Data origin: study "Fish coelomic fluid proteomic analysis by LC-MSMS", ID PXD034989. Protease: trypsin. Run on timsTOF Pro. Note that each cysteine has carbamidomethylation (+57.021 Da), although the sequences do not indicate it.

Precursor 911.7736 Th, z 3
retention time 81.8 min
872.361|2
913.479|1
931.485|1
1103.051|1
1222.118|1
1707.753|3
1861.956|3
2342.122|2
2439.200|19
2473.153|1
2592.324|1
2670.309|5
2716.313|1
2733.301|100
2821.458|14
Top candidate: FM[Oxidation]PHDIDPNLCTHLIYAFSAINK (90%)
Modified residues: oxidation on M2 | Chemical formula: C124H185N31O35S2 | Calculated mass: 2732.3091 Da | Explained intensity: 86% | Backbone bonds with an ion: 7 of 22 | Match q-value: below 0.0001 | Protein: chitinase (LOC116043514, A0A8D0AGS5) | Residues whose order the peaks leave open: F1-M2, D5-D7, P8-L14, Y16-I21, N22-K23
Explained peaks: 872.361 b7, 913.479 y8, 931.485 y16^2+, 1103.051 y19^2+, 1707.753 b14, 1861.956 y16, 2342.122 y20, 2439.200 y21, 2473.153 b21, 2733.301 prec